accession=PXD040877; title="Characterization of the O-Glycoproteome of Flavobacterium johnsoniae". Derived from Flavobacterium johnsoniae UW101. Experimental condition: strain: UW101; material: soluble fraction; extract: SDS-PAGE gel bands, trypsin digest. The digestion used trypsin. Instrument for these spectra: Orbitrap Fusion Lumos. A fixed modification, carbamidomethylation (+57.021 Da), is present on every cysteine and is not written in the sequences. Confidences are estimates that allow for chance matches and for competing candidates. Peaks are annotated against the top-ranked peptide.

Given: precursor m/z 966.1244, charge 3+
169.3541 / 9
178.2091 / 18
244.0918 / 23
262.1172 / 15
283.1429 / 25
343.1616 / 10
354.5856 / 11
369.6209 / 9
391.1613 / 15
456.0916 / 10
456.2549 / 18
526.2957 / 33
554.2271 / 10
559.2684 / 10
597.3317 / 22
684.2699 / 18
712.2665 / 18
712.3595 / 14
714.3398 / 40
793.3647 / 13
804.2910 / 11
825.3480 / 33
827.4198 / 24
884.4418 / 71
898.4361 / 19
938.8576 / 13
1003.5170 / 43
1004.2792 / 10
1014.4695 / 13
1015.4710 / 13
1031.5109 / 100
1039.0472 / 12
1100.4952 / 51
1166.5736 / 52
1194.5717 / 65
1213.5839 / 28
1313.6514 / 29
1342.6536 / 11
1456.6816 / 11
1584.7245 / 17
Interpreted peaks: 526.2957 y4 | 597.3317 y5 | 712.3595 y6 | 898.4361 y7 | 1100.4952 y9 | 1213.5839 y10 | 456.2549 b4 | 714.3398 b6 | 827.4198 b7 | 884.4418 b8 | 1031.5109 b9 | 1194.5717 b10 | 1584.7245 b13 | 1003.5170 a9 | 1166.5736 a10 | 244.0918 int NE | 262.1172 int FN | 343.1616 int NEV | 391.1613 int FNE
Candidate peptides:
1) IRADEEIGFYFNEVISDWDAHLEK, 0.99
Chemical formula: C132H190N32O42 | Precursor error: -7.0 ppm | Bonds covered: 13 of 23 | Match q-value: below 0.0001 | Protein match: Globin (Fjoh_1581, A5FJK5) | Protein positions: 22-45 | Precursor neutral mass: 2895.351 Da | Order taken from the database: I1-D4, F11-E13, S16-D17, H21-K24